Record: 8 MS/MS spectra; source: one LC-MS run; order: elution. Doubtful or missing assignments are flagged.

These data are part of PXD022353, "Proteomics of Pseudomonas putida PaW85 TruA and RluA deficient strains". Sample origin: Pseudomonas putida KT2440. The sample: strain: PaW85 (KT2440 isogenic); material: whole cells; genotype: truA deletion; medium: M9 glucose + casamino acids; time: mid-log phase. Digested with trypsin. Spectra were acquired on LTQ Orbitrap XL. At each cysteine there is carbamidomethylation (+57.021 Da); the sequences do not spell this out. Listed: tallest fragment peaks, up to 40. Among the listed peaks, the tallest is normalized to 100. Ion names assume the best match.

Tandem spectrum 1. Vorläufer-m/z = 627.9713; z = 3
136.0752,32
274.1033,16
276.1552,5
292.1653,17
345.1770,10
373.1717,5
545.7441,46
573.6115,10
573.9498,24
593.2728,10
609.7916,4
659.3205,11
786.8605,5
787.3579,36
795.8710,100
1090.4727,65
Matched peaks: y2 +EK (276.1552) | y9 (1090.4727) | y9++ (545.7441) | y10++ +K (609.7916) | y11++ +V (659.3205) | y14++ +GTD (795.8710) | y15+++ +K (573.6115) | b2 +YK (292.1653) | y14-H2O++ (786.8605) | y14-NH3++ (787.3579) | internal GTD (274.1033) | internal GTDV (373.1717) | imm Y (136.0752)
Call: YKGTDVKPSSNHYEEK [probable]
Theoretical neutral mass: 1880.8905 Da
Backbone bonds with an ion: 6 of 15
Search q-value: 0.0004

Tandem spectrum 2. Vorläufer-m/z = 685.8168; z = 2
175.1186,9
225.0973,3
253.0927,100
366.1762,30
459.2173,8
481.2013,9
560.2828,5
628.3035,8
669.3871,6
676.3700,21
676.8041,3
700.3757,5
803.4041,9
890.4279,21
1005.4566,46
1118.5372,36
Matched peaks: y1 +R (175.1186) | y5 (560.2828) | y8 +GSV (803.4041) | y9 +S (890.4279) | y10 +D (1005.4566) | y11 +L (1118.5372) | y12++ +H (628.3035) | b2 +DH (253.0927) | b3 +L (366.1762) | b4 +D (481.2013) | a2 (225.0973) | prec-H2O++ (676.8041)
Call: DHLDSGSVSSPNR [confident]
Theoretical neutral mass: 1369.6222 Da
Backbone bonds with an ion: 7 of 12
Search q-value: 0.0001

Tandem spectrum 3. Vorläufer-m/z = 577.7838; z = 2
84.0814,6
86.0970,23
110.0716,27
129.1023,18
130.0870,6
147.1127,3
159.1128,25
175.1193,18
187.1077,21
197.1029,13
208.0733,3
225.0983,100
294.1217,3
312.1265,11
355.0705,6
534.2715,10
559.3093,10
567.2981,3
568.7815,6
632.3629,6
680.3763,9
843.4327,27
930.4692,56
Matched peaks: y1 +R (175.1193) | y4 +TQY (567.2981) | y5 +I (680.3763) | y6 +Y (843.4327) | y7 +S (930.4692) | y8++ +H (534.2715) | b2 +SH (225.0983) | b3 +S (312.1265) | b3-H2O (294.1217) | a2 (197.1029) | prec-H2O++ (568.7815) | imm L/I (86.0970) | imm H (110.0716)
Call: SHSYITQYR [confident]
Theoretical neutral mass: 1153.5516 Da
Backbone bonds with an ion: 6 of 8
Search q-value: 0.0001

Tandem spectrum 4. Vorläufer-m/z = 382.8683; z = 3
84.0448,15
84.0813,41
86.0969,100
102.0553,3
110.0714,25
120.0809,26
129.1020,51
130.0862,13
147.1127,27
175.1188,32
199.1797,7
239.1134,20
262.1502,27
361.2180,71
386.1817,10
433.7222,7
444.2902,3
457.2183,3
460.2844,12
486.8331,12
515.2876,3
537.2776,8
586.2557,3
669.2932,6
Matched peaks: y1 +R (175.1188) | y2 +S (262.1502) | y3 +V (361.2180) | y4 +V (460.2844) | b2 +TH (239.1134) | b3 +F (386.1817) | b4 +A (457.2183) | b5 +E (586.2557) | b6-H2O (669.2932) | imm E-H2O (84.0448) | imm E (102.0553) | imm H (110.0714) | imm F (120.0809)
Call: THFAETVVSR [confident]
Theoretical neutral mass: 1145.5829 Da
Backbone bonds with an ion: 8 of 9
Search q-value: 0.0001

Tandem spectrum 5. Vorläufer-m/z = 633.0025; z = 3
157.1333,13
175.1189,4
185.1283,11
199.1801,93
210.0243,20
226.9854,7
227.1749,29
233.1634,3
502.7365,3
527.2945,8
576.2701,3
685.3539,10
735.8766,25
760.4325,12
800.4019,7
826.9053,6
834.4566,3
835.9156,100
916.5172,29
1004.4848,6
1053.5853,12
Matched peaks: y1 +R (175.1189) | y8 (760.4325) | y10 +GV (916.5172) | y11 +H (1053.5853) | y11++ (527.2945) | y15++ (685.3539) | y16++ +T (735.8766) | y17++ +E (800.4019) | y18++ +A (835.9156) | b2 +LI (227.1749) | y18-H2O++ (826.9053) | a2 (199.1801) | internal IA-CO (157.1333) | internal IA (185.1283)
Call: LIAETGAGMHGVATATVAAR [likely] or IIAETGAGMHGVATATVAAR [unlikely]

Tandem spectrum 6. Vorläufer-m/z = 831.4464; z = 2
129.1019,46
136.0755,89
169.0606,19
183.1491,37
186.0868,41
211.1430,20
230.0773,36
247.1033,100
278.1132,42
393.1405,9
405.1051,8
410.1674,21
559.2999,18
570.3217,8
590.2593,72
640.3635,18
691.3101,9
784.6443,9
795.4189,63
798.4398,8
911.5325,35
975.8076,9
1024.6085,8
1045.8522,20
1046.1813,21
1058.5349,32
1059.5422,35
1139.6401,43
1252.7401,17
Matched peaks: y2 +NN (247.1033) | y3 +Y (410.1674) | b8 (798.4398) | b9 +I (911.5325) | b10 +I (1024.6085) | b11 +D (1139.6401) | b11++ (570.3217) | b12 +L (1252.7401) | y2-NH3 (230.0773) | y3-NH3 (393.1405) | b2-NH3 (211.1430) | internal YN (278.1132) | imm Y (136.0755)
Call: VKNQAVSAIIDLYNN [probable]
Theoretical neutral mass: 1660.8784 Da
Backbone bonds with an ion: 6 of 14
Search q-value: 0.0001

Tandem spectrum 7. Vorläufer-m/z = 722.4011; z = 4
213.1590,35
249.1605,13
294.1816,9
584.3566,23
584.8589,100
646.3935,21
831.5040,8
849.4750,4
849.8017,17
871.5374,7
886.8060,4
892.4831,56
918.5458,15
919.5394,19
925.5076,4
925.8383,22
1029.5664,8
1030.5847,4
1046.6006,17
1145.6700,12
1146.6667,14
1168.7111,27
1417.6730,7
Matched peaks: y2 +FK (294.1816) | y6 (646.3935) | y8 +GK (831.5040) | y9 +S (918.5458) | y10 +Q (1046.6006) | y11 +V (1145.6700) | b2 +IV (213.1590) | y10-NH3 (1029.5664) | y11 isotope (1146.6667)
Call: IVETLTRLEDDETLLVQSGKPVGVFK [probable]
Theoretical neutral mass: 2885.5750 Da
Backbone bonds with an ion: 7 of 25
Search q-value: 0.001

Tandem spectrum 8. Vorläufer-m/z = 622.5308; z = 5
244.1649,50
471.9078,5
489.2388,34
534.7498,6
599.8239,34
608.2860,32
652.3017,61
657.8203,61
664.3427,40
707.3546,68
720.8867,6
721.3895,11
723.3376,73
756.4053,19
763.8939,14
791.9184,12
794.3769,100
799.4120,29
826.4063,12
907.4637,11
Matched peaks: y2 +PK (244.1649) | y11++ (599.8239) | y12++ +E (664.3427) | y13++ +L (720.8867) | y14++ +A (756.4053) | y15++ +A (791.9184) | b8++ (534.7498) | b9++ +F (608.2860) | b10++ +V (657.8203) | b11++ +V (707.3546) | b11+++ (471.9078) | b12++ +L (763.8939) | b13++ +A (799.4120)
Call: HFFEVDRHFVVLAALEALADRGEIEPK [probable]
Theoretical neutral mass: 3107.6193 Da
Backbone bonds with an ion: 10 of 26
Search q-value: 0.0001